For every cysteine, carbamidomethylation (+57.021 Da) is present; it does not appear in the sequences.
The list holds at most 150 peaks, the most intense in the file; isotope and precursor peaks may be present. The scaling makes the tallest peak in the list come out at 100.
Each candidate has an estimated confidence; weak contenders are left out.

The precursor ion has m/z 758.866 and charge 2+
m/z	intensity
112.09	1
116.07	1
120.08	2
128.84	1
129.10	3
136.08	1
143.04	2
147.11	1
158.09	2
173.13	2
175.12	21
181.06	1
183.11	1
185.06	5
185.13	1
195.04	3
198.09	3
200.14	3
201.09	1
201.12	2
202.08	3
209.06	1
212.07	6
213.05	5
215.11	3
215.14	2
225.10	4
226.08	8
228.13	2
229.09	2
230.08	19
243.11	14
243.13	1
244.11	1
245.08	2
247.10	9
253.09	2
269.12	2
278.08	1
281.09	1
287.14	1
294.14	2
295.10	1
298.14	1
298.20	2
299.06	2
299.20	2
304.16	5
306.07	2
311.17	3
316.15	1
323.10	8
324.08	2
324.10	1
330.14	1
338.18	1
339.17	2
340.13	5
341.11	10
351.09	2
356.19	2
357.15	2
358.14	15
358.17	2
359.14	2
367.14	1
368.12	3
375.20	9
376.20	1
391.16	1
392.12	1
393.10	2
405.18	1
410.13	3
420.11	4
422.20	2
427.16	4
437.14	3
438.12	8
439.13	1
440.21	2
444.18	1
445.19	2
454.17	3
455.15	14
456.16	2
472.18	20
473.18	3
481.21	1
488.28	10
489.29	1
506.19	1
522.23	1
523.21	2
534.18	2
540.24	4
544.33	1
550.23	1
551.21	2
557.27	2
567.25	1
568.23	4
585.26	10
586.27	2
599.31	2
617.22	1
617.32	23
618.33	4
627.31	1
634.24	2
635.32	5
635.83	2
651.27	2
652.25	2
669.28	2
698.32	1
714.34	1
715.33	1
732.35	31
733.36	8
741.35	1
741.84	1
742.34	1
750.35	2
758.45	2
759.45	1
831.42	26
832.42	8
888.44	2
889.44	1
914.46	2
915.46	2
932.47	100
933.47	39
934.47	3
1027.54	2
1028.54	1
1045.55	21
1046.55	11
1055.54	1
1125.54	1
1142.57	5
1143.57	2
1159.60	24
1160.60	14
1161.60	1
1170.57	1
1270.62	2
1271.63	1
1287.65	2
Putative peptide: DNQNITVDELAER
Estimated confidence: confident, 99%
Other possibilities: none
Chemical formula: C61H101N19O26 | Backbone bonds with an ion: 11 of 12 | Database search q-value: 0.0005 | Species: Methanothermobacter thermautotrophicus
Peak identities:
y1 +R: 175.12
y2 +E: 304.16
y3 +A: 375.20
y4 +L: 488.28
y5 +E: 617.32
y6 +D: 732.35
y7 +V: 831.42
y8 +T: 932.47
y9 +I: 1045.55
y10 +N: 1159.60
y11 +Q: 1287.65
b2 +DN: 230.08
b3 +Q: 358.14
b4 +N: 472.18
b5 +I: 585.26
y1-NH3: 158.09
y2-NH3: 287.14
y3-NH3: 358.17
y5-H2O: 599.31
y6-H2O: 714.34
y6-NH3: 715.33
y8-H2O: 914.46
y9-H2O: 1027.54
y10-NH3: 1142.57
y11-NH3: 1270.62
y11-H2O²⁺: 635.32
b2-H2O: 212.07
b2-NH3: 213.05
b3-H2O: 340.13
b3-NH3: 341.11
b4-H2O: 454.17
b4-NH3: 455.15
b5-H2O: 567.25
b5-NH3: 568.23
b6-NH3: 669.28
a2: 202.08
a3: 330.14
a4: 444.18
a5: 557.27
prec-NH3²⁺: 750.35
TV-CO internal: 173.13
TV-H2O internal: 183.11
LA internal: 185.13
NI-CO internal: 200.14
AE internal: 201.09
TV internal: 201.12
NQ-CO internal: 215.11
IT internal: 215.14
NI internal: 228.13
NQ internal: 243.11
EL internal: 243.13
DE internal: 245.08
TVD-H2O internal: 298.14
TVD internal: 316.15
QNI internal: 356.19
NQN internal: 357.15
TVDE internal: 445.19
immonium R-NH3: 112.09
NQ internal M+1: 244.11
b3 M+1: 359.14
y3 M+1: 376.20
b4-NH3 M+1: 456.16
b4 M+1: 473.18
y4 M+1: 489.29
b5 M+1: 586.27
y5 M+1: 618.33
y11-H2O²⁺ M+1: 635.83
y6 M+1: 733.36
y7 M+1: 832.42
y8-H2O M+1: 915.46
y8 M+1: 933.47
y8 M+2: 934.47
y9-H2O M+1: 1028.54
y9 M+1: 1046.55
y10-NH3 M+1: 1143.57
y10 M+1: 1160.60
y10 M+2: 1161.60
y11-NH3 M+1: 1271.63

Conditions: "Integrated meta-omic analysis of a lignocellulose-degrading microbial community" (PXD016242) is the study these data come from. Conditions of this sample: organism: SEM1b microbial consortium (Ruminiclostridium thermocellum, Coprothermobacter proteolyticus, Methanothermobacter thermautotrophicus and others); material: cells from culture; medium: spruce cellulose medium; time: 13 h. Proteins were proteolysed with trypsin. MS instrument: Q Exactive | fragmentation: HCD.